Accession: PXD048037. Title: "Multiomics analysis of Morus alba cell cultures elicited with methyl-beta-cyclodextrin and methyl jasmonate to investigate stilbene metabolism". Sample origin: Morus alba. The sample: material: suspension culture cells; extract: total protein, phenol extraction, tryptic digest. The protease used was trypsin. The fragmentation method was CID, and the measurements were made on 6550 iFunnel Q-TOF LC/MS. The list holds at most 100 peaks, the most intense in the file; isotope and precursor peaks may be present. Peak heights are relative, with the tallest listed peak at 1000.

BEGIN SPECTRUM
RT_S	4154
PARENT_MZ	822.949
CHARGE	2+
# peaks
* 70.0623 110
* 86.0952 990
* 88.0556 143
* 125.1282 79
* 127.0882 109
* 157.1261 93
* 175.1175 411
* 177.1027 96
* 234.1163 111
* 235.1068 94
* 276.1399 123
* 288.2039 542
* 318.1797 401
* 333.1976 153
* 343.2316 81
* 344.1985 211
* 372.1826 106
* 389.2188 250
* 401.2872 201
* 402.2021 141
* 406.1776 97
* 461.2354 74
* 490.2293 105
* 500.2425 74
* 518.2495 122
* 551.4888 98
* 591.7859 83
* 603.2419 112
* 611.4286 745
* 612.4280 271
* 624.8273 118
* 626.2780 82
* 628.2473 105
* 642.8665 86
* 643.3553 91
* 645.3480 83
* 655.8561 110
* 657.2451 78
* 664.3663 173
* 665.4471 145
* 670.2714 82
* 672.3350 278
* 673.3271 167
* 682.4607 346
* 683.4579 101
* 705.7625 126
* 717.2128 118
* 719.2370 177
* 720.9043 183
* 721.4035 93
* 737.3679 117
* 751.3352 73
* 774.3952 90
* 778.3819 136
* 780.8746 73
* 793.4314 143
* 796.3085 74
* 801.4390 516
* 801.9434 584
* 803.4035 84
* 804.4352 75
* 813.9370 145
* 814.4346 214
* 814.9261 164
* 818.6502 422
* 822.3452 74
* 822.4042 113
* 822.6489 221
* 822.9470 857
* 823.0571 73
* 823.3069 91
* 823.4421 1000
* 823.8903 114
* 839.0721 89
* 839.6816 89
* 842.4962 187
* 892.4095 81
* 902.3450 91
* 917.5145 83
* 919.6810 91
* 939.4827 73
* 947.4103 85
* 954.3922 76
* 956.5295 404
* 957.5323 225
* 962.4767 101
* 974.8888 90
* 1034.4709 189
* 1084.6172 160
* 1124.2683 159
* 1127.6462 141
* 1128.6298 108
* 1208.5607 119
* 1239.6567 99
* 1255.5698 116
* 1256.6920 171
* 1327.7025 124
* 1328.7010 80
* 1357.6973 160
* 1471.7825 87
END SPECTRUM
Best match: GFIAEK[+43.0058]NC[+57.0215]APLILR
ID confidence: 0.75
Neutral mass: 1643.883 Da
Fragment matches:
70.06 → imm(P)
86.10 → imm(L/I)
175.12 → y1
177.10 → a2
288.20 → y2
318.18 → b3
389.22 → b4
401.29 → y3
402.20 → b7++
500.24 → b5-H2O
611.43 → y5
612.43 → y5 13C
655.86 → y11-NH3++
664.37 → y11++
665.45 → y6-NH3
672.34 → b6-NH3
682.46 → y6
683.46 → y6 13C
720.90 → y12++
721.40 → y12++ 13C
803.40 → b7
813.94 → p-H2O++
814.43 → p-NH3++
822.95 → p++
823.44 → p++ 13C
842.50 → y7
956.53 → y8
957.53 → y8 13C
1034.47 → b9
1127.65 → y9
1239.66 → y10-NH3
1256.69 → y10
1327.70 → y11
1328.70 → y11 13C
1357.70 → b12